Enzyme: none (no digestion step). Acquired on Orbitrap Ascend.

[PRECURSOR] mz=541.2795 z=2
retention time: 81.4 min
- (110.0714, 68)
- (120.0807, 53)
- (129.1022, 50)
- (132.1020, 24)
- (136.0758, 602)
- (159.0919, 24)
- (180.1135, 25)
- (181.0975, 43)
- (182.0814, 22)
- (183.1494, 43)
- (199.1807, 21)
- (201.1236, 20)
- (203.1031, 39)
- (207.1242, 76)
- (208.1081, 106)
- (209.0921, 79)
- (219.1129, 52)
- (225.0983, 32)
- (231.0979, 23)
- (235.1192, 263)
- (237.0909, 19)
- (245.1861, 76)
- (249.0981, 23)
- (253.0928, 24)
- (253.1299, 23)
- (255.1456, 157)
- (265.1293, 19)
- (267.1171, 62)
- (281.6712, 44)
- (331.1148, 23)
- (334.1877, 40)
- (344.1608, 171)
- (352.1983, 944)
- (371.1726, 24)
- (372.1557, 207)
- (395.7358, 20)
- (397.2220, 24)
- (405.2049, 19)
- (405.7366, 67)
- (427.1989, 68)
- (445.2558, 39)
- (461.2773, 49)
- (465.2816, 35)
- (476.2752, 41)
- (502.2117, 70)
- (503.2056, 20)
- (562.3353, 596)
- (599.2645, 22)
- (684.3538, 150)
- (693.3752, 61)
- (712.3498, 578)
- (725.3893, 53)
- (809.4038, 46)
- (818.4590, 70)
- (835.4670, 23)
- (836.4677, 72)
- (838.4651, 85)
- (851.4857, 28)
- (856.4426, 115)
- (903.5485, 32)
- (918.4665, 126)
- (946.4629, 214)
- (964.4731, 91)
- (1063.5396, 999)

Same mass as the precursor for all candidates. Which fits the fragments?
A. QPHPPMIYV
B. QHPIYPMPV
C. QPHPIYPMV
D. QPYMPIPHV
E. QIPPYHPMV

Best fit: D

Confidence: 99%
Ions assigned:
110.0714 imm. H
136.0758 imm. Y
207.1242 internal-PH-CO
208.1081 b2-H2O
209.0921 b2-NH3
235.1192 internal-PH
255.1456 y2
281.6712 y5(2+)
334.1877 y3-H2O
352.1983 y3
371.1726 b3-H2O
372.1557 b3-NH3
445.2558 internal-PIPH
465.2816 y4
502.2117 b4-H2O
562.3353 y5
599.2645 b5-H2O
693.3752 y6
712.3498 b6-H2O
809.4038 b7-H2O
856.4426 y7
946.4629 b8-H2O
964.4731 b8